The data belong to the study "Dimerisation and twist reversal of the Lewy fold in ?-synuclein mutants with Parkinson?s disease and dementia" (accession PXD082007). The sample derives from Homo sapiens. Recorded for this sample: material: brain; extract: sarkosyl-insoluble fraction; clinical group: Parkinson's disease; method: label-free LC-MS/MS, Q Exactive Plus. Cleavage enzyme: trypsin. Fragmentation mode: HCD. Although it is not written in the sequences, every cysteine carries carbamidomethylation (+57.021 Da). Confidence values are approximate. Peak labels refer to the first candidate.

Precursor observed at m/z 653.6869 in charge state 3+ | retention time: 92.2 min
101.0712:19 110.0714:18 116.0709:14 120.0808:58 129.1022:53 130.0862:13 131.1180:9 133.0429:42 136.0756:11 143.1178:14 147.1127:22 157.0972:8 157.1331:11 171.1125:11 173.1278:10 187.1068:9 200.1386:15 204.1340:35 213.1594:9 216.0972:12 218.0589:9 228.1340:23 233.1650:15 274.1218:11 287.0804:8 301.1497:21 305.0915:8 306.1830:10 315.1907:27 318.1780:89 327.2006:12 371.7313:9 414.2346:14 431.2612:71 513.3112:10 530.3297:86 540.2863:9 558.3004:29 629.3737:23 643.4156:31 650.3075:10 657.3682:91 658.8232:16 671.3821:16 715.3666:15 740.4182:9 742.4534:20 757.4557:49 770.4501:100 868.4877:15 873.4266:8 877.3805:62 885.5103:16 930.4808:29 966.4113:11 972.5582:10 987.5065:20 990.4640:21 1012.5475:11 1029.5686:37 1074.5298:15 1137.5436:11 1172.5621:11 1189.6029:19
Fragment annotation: y1+ = 147.1127 | y2+ = 204.1340 | y3+ = 318.1780 | y4+ = 431.2612 | y5+ = 530.3297 | y6+ = 643.4156 | y7+ = 757.4557 | y8+ = 885.5103 | y9+ = 972.5582 | y10+ = 1029.5686 | y11+ = 1189.6029 | b2+ = 187.1068 | b5+ = 558.3004 | b6+ = 657.3682 | b7+ = 770.4501 | b8+ = 930.4808 | b9+ = 987.5065 | b10+ = 1074.5298 | b12++ = 658.8232 | b13++ = 715.3666 | y1-H2O+ = 129.1022 | y1-NH3+ = 130.0862 | y3-NH3+ = 301.1497 | y4-NH3+ = 414.2346 | y8-NH3+ = 868.4877 | y10-NH3+ = 1012.5475 | y11-NH3+ = 1172.5621 | b5-H2O+ = 540.2863 | b12-NH3++ = 650.3075 | a6+ = 629.3737 | a7+ = 742.4534 | NI-CO internal = 200.1386 | VL internal = 213.1594 | QS internal = 216.0972 | CG internal = 218.0589 | NI internal = 228.1340 | LC internal = 274.1218 | CGS-H2O internal = 287.0804 | CGS internal = 305.0915 | NIV internal = 327.2006 | immonium Q = 101.0712 | immonium C(cam) = 133.0429
Best candidate: VSRQSVLCGSQNIVLNGK
Posterior probability: 99%
Modified residues: only the fixed ones; Formula: C81H143N27O27S; Monoisotopic mass: 1958.0367 Da; Backbone bonds with an ion: 14 of 17; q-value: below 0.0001; From protein: Dynactin subunit 5 (DCTN5, Q9BTE1); Location: 22-39; Species: Homo sapiens; Neutral mass: 1958.039 Da; Order not shown by the fragments: V1-S2, R3-S5